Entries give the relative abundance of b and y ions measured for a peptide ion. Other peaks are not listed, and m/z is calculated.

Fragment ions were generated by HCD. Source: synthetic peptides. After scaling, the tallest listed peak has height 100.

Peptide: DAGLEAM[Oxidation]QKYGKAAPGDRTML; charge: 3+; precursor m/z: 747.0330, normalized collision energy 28
187.071 21 b2
244.093 58 b3
357.177 16 b4
395.200 23 y7 2+
486.219 9 b5
520.291 7 y4
530.284 5 y10 2+
557.257 2 b6
558.795 7 y11 2+
640.327 9 y12 2+
690.335 7 b13 2+
692.340 5 y6
704.374 5 y13 2+
725.853 16 b14 2+
768.404 7 y14 2+
789.392 100 y7
841.921 12 y15 2+
860.429 26 y8
877.440 35 y16 2+
931.467 28 y9
941.961 35 y17 2+
998.503 5 y18 2+
1027.014 12 y19 2+
1116.583 5 y11
1279.646 5 y12

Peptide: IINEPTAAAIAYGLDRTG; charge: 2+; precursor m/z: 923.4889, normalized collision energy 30
227.175 26 b2
333.188 14 y3
341.218 38 b3
448.215 6 y4
470.261 15 b4
561.299 3 y5
618.321 22 y6
688.862 13 y14 2+
739.398 2 b7
781.384 20 y7
810.436 3 b8
852.421 40 y8
881.473 3 b9
965.505 25 y9
1036.542 31 y10
1107.579 29 y11
1178.616 12 y12
1279.664 10 y13
1376.717 100 y14
1505.759 8 y15
1619.802 10 y16

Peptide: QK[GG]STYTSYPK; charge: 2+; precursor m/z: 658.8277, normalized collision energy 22
147.113 15 y1
244.166 88 y2
371.204 21 b2
407.229 15 y3
458.236 7 b3
494.261 15 y4
594.798 9 y9 2+
595.309 30 y5
758.372 22 y6
859.420 21 y7
910.427 7 b7
946.452 100 y8
1073.490 27 b8

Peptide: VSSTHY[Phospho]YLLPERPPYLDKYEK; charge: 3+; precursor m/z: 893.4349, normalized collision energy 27
147.113 13 y1
187.108 5 b2
276.155 11 y2
439.219 16 y3
512.246 14 b5
567.314 27 y4
654.851 9 y10 2+
682.341 3 y5
755.276 9 b6
763.856 27 b12 2+
767.899 100 y12 2+
795.425 6 y6
812.382 3 b13 2+
824.441 18 y13 2+
880.983 8 y14 2+
918.339 6 b7
962.514 14 y15 2+
998.982 6 b16 2+
1031.423 18 b8
1056.495 34 b17 2+
1084.029 25 y16 2+
1120.543 15 b18 2+
1144.507 41 b9
1152.594 25 y9
1202.075 6 b19 2+
1203.083 4 y18 2+
1246.599 7 y19 2+
1266.596 8 b20 2+

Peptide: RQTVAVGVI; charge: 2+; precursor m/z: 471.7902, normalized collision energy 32
132.102 21 y1
231.170 4 y2
243.145 1 b4 2+
278.664 4 b5 2+
328.198 2 b6 2+
356.709 2 b7 2+
485.283 4 b4
556.320 29 b5
655.389 13 b6
712.410 100 b7
811.478 21 b8

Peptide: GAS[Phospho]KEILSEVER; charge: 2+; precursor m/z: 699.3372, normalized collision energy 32
175.119 17 y1
296.064 2 b3
304.162 5 y2
403.230 10 y3
532.273 9 y4
551.809 19 y9 2+
553.202 4 b5
619.305 52 y5
732.389 73 y6
845.473 100 y7
974.515 95 y8
1102.610 8 y9

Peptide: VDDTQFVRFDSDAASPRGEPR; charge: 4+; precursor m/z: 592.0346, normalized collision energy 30
215.103 15 b2
272.172 40 y2
330.130 5 b3
431.177 2 b4
470.752 16 y9 2+
520.922 5 y14 3+
553.945 5 y15 3+
571.781 7 y11 2+
602.968 13 y16 3+
629.295 1 y12 2+
645.654 16 y17 3+
679.336 23 y18 3+
702.829 2 y13 2+
717.679 73 y19 3+
756.021 100 y20 3+